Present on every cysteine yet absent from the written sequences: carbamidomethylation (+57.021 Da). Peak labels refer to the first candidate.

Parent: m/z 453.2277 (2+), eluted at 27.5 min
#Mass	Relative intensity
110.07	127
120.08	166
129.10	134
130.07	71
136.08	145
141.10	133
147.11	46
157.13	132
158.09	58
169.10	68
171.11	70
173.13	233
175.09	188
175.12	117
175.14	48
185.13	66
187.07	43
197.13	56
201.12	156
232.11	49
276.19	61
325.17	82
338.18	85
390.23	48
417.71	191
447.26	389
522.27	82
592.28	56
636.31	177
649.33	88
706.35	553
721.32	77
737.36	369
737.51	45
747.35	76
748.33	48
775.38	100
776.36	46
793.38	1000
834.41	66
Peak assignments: 120.08 (F immonium), 141.10 (a(2)), 158.09 (y(1)-NH3), 169.10 (b(2)), 175.12 (y(1)), 417.71 (y(7)++), 522.27 (y(4)), 636.31 (y(5)), 737.36 (y(6)), 834.41 (y(7))
First choice: APTNEAFR, 99%
Chemical formula: C39H60N12O13; Error: +0.6 ppm; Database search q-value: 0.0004; Protein match: Transforming growth factor-beta-induced protein ig-h3 (TGFBI, Q15582); Protein's organism: Homo sapiens; Measured neutral mass: 904.441 Da; Residues the ladder does not order: E5-F7

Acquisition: Species: Homo sapiens. Experimental condition: material: laser-microdissected kidney biopsy tissue (FFPE); clinical group: idiopathic nephrotic syndrome. Proteins were digested with trypsin. Note that the data were acquired on Orbitrap Exploris 480 with HCD fragmentation.